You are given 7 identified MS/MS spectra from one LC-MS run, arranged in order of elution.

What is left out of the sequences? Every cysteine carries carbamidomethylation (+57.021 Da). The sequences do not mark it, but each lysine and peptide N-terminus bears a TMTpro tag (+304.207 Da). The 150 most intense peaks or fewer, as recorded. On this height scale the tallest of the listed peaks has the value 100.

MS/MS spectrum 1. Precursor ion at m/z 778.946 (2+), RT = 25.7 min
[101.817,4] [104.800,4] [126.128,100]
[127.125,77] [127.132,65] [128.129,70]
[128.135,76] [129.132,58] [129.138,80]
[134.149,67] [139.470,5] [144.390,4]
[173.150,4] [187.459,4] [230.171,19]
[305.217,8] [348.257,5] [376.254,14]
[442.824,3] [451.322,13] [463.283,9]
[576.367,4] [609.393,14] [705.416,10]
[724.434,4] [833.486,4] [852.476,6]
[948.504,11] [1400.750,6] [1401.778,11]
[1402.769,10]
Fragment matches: {"451.322": "y1", "609.393": "y3", "852.476": "y5", "376.254": "b1", "463.283": "b2", "576.367": "b3", "705.416": "b4", "948.504": "b6", "348.257": "a1", "305.217": "tag ion", "126.128": "reporter", "127.125": "reporter", "127.132": "reporter", "128.129": "reporter", "128.135": "reporter", "129.132": "reporter", "129.138": "reporter", "134.149": "reporter"}
Best hit: ASLEQDSAK, almost certain
Modified residues: only the fixed ones

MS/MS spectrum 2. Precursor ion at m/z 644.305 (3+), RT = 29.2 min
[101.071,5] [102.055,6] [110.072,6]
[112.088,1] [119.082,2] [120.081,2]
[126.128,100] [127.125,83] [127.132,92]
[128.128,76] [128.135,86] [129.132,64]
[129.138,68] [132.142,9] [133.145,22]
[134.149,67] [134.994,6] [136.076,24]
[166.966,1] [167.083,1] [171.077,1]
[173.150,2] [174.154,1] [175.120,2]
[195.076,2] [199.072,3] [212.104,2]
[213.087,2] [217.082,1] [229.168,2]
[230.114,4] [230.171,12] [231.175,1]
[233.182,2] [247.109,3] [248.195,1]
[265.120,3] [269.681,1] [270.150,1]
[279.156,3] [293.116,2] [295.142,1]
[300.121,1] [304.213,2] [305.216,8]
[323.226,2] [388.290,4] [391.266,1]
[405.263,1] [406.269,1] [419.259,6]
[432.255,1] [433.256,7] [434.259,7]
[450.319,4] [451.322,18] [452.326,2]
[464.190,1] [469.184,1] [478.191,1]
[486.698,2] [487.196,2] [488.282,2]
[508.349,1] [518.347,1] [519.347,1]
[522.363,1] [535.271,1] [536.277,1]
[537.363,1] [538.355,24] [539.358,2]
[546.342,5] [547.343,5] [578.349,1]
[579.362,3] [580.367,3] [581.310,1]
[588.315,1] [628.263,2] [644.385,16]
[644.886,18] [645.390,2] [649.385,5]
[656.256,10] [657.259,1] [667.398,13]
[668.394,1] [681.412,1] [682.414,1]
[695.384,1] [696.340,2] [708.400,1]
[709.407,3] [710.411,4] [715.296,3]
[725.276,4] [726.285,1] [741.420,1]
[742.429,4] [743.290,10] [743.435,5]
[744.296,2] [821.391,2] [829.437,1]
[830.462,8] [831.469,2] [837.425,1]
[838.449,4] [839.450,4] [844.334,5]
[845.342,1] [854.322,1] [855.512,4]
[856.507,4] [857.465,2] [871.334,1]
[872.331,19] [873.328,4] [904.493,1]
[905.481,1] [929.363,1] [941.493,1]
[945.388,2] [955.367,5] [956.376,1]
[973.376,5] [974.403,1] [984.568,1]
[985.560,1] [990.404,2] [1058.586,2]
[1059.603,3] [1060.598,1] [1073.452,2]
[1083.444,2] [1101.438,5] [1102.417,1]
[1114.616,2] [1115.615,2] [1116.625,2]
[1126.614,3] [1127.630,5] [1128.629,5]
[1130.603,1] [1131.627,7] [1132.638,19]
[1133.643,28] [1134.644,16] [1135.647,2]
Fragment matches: {"451.322": "y1", "538.355": "y2", "269.681": "y2++", "667.398": "y3", "830.462": "y4", "649.385": "y3-H2O", "1083.444": "b6-H2O", "102.055": "Imm-E", "136.076": "Imm-Y", "305.216": "tag ion", "126.128": "reporter", "127.125": "reporter", "127.132": "reporter", "128.128": "reporter", "128.135": "reporter", "129.132": "reporter", "129.138": "reporter", "132.142": "reporter", "133.145": "reporter", "134.149": "reporter", "452.326": "y1 isotope", "539.358": "y2 isotope", "831.469": "y4 isotope"}
Best hit: CYEDNDYESK, highly likely
Modified residues: only the fixed ones

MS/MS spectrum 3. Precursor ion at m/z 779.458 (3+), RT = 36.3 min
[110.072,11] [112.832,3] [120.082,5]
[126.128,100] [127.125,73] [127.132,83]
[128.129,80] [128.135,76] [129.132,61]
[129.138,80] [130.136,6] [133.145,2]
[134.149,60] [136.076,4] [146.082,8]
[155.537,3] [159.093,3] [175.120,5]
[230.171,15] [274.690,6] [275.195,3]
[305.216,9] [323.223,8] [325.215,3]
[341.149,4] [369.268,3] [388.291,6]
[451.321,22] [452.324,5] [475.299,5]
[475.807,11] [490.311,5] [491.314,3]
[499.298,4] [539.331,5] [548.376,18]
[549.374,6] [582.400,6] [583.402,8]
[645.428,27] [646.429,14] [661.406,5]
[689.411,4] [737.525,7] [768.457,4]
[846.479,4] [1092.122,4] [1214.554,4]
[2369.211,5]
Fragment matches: {"451.321": "y1", "548.376": "y2", "274.690": "y2++", "645.428": "y3", "323.223": "y3++", "737.525": "b1", "369.268": "b1++", "475.299": "b3++", "539.331": "b4++", "846.479": "b9++", "341.149": "int PDQ", "159.093": "Imm-W", "305.216": "tag ion", "126.128": "reporter", "127.125": "reporter", "127.132": "reporter", "128.129": "reporter", "128.135": "reporter", "129.132": "reporter", "129.138": "reporter", "130.136": "reporter", "133.145": "reporter", "134.149": "reporter", "275.195": "y2++ isotope", "452.324": "y1 isotope", "549.374": "y2 isotope", "646.429": "y3 isotope"}
Best hit: KPDQIEGWEPPK, almost certain
Modified residues: only the fixed ones

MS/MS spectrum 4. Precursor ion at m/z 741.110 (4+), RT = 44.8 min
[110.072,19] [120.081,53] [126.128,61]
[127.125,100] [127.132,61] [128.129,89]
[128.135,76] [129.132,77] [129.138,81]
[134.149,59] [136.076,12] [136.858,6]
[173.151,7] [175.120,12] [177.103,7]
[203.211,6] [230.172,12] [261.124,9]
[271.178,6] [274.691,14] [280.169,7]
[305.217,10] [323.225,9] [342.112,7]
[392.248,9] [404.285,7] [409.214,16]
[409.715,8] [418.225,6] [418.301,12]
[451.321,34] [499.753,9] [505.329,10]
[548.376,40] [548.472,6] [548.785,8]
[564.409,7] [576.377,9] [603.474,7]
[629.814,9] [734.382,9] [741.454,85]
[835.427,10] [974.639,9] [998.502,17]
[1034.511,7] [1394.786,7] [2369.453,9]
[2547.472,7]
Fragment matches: {"451.321": "y1", "548.376": "y2", "274.691": "y2++", "734.382": "b3", "835.427": "b4", "418.225": "b4++", "998.502": "b5", "499.753": "b5++", "629.814": "b7++", "409.214": "b4-H2O++", "261.124": "int YP", "110.072": "Imm-H", "120.081": "Imm-F", "136.076": "Imm-Y", "305.217": "tag ion", "126.128": "reporter", "127.125": "reporter", "127.132": "reporter", "128.129": "reporter", "128.135": "reporter", "129.132": "reporter", "129.138": "reporter", "134.149": "reporter", "409.715": "b4-H2O++ isotope"}
Best hit: HEYTYPYVDSSDFGFGEDPK, highly likely
Modified residues: only the fixed ones

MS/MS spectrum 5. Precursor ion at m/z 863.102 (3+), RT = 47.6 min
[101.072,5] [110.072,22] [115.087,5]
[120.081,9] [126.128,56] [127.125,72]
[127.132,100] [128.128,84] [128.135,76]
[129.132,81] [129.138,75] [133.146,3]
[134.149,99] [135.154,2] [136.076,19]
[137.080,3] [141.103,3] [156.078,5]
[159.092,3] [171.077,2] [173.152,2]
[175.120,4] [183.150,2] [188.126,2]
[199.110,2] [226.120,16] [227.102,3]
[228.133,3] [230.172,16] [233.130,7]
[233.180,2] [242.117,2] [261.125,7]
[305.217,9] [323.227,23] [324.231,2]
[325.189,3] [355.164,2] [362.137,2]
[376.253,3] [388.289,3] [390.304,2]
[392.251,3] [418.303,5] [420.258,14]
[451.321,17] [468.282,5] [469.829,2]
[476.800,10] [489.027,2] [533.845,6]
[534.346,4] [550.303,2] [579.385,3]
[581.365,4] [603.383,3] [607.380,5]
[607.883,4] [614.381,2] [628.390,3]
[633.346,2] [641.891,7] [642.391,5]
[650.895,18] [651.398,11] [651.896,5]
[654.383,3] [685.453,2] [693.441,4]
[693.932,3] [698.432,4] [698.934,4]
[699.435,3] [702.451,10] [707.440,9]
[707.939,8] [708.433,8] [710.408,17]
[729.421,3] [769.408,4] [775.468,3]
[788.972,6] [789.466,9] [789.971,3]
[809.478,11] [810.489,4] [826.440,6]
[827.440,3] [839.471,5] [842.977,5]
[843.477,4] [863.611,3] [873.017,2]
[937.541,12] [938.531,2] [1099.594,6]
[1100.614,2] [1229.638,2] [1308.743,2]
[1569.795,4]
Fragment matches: {"451.321": "y1", "579.385": "y2", "839.471": "y4", "1099.594": "y6", "550.303": "y6++", "468.282": "b1", "581.365": "b2", "710.408": "b3", "809.478": "b4", "937.541": "b5", "1100.614": "b6", "1229.638": "b7", "101.072": "Imm-Q", "136.076": "Imm-Y", "305.217": "tag ion", "126.128": "reporter", "127.125": "reporter", "127.132": "reporter", "128.128": "reporter", "128.135": "reporter", "129.132": "reporter", "129.138": "reporter", "133.146": "reporter", "134.149": "reporter", "135.154": "reporter", "137.080": "Imm-Y isotope"}
Best hit: YLEVQYECVPYMEQK, highly likely
Modified residues: only the fixed ones

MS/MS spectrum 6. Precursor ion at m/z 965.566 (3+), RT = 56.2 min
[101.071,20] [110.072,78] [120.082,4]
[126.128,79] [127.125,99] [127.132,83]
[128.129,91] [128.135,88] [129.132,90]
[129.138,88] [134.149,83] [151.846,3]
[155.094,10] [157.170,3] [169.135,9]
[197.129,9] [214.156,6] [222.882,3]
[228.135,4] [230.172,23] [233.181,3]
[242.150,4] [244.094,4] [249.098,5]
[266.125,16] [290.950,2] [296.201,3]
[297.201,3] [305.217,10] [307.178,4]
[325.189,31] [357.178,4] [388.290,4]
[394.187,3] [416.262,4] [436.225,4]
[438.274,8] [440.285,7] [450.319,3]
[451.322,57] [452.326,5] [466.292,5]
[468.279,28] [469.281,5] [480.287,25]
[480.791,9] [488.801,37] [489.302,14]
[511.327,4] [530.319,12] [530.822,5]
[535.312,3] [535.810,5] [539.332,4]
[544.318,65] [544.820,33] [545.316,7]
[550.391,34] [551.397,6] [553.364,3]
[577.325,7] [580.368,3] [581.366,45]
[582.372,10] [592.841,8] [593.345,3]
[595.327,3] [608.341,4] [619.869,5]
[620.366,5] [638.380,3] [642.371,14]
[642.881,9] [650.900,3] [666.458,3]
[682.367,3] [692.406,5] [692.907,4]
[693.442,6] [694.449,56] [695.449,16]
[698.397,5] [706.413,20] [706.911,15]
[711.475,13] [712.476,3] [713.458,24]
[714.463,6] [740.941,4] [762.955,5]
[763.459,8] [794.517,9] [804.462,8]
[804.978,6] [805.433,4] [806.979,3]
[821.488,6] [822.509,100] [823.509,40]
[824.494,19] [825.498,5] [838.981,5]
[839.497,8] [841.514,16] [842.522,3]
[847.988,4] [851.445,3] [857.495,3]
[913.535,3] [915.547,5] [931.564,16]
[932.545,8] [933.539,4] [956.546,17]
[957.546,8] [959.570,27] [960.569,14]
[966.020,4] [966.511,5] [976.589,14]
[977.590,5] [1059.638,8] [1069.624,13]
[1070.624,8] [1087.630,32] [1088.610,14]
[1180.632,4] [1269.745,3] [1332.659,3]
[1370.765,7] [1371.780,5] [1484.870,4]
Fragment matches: {"451.322": "y1", "550.391": "y2", "713.458": "y3", "841.514": "y4", "956.546": "y5", "1069.624": "y6", "535.312": "y6++", "1269.745": "y8", "468.279": "b1", "581.366": "b2", "694.449": "b3", "822.509": "b4", "959.570": "b5", "480.287": "b5++", "1087.630": "b6", "544.318": "b6++", "592.841": "b7++", "642.371": "b8++", "706.413": "b9++", "762.955": "b10++", "913.535": "b13++", "695.449": "y3-H2O", "823.509": "y4-H2O", "824.494": "y4-NH3", "535.810": "b6-NH3++", "804.462": "b11-H2O++", "847.988": "b12-H2O++", "440.285": "a1", "553.364": "a2", "666.458": "a3", "794.517": "a4", "1059.638": "a6", "169.135": "int PV-CO", "197.129": "int PV", "214.156": "int LQ-CO", "228.135": "int VQ", "242.150": "int LQ", "244.094": "int DQ", "266.125": "int QH", "325.189": "int QPV", "357.178": "int LDQ", "394.187": "int QHQ", "438.274": "int PVQL", "101.071": "Imm-Q", "110.072": "Imm-H", "305.217": "tag ion", "126.128": "reporter", "127.125": "reporter", "127.132": "reporter", "128.129": "reporter", "128.135": "reporter", "129.132": "reporter", "129.138": "reporter", "134.149": "reporter", "452.326": "y1 isotope", "469.281": "b1 isotope", "480.791": "b5++ isotope", "544.820": "b6++ isotope", "545.316": "b6++ 2nd isotope", "551.397": "y2 isotope", "582.372": "b2 isotope", "593.345": "b7++ isotope", "706.911": "b9++ isotope", "714.463": "y3 isotope", "763.459": "b10++ isotope", "825.498": "y4-NH3 isotope", "842.522": "y4 isotope", "957.546": "y5 isotope", "960.569": "b5 isotope", "1070.624": "y6 isotope"}
Best hit: YLLQHQPVQLTSLLDQYVK, almost certain
Modified residues: only the fixed ones

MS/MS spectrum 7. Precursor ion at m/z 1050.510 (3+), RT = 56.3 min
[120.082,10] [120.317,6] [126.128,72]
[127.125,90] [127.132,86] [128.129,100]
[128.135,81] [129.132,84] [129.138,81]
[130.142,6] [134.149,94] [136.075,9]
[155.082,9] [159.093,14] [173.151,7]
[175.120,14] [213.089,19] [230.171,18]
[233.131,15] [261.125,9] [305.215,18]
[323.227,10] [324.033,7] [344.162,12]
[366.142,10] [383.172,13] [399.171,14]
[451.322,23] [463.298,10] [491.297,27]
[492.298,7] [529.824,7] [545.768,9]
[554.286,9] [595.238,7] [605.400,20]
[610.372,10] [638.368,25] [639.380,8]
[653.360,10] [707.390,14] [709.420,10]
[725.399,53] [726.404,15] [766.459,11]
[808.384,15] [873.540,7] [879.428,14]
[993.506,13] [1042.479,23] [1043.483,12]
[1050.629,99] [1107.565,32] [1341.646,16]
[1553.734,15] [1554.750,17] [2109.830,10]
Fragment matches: {"175.120": "y1", "808.384": "y6", "879.428": "y7", "1042.479": "y8", "1341.646": "y10", "1553.734": "y12", "491.297": "b1", "638.368": "b2", "725.399": "b3", "993.506": "b6", "1107.565": "b7", "707.390": "b3-H2O", "463.298": "a1", "610.372": "a2", "155.082": "int PG", "213.089": "int PD", "233.131": "int PY-CO", "261.125": "int PY", "383.172": "int PGNN", "399.171": "int PDW", "120.082": "Imm-F", "136.075": "Imm-Y", "159.093": "Imm-W", "305.215": "tag ion", "126.128": "reporter", "127.125": "reporter", "127.132": "reporter", "128.129": "reporter", "128.135": "reporter", "129.132": "reporter", "129.138": "reporter", "130.142": "reporter", "134.149": "reporter", "492.298": "b1 isotope", "726.404": "b3 isotope", "1043.483": "y8 isotope", "1554.750": "y12 isotope"}
Best hit: WFSPGNNPYTGAPDWLYAGHYFER, highly likely
Modified residues: only the fixed ones

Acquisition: The sample was prepared from Mus musculus. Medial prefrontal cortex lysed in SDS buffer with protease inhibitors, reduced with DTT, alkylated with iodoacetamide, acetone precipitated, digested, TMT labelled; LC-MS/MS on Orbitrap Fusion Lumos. Conditions of this sample: material: medial prefrontal cortex. Peptides were produced with trypsin as the protease. Mass spectrometer used: Orbitrap Fusion Lumos.